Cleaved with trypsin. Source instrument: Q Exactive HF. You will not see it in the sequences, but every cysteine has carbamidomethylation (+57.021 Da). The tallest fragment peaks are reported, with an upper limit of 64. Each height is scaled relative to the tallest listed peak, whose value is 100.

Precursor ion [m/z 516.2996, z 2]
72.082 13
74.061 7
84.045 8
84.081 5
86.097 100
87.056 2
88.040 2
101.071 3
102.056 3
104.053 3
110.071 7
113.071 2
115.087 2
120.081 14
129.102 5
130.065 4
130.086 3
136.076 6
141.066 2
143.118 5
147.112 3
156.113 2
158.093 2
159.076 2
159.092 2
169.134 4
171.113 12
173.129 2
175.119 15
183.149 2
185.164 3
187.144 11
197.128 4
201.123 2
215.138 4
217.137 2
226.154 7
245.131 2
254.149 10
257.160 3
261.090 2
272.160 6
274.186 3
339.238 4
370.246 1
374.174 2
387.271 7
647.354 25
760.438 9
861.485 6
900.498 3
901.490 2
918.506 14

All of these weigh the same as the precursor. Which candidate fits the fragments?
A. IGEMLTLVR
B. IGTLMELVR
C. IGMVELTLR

Answer: B

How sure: 0.99
Assignments: y1 (175.119) | y2 (274.186) | y3 (387.271) | y5 (647.354) | y6 (760.438) | y7 (861.485) | y8 (918.506) | b2 (171.113) | b3 (272.160) | y1-17 (158.093) | y2-17 (257.160) | y3-17 (370.246) | y8-18 (900.498) | b3-18 (254.149) | a2 (143.118) | internal-GT-18 (141.066) | internal-GT (159.076) | internal-TL-28 (187.144) | internal-TL-18 (197.128) | internal-TL (215.138) | internal-LM-28 (217.137) | internal-LM (245.131) | internal-ME (261.090) | internal-LME (374.174) | V immonium (72.082) | T immonium (74.061) | E-18 immonium (84.045) | L/I immonium (86.097) | E immonium (102.056) | M immonium (104.053)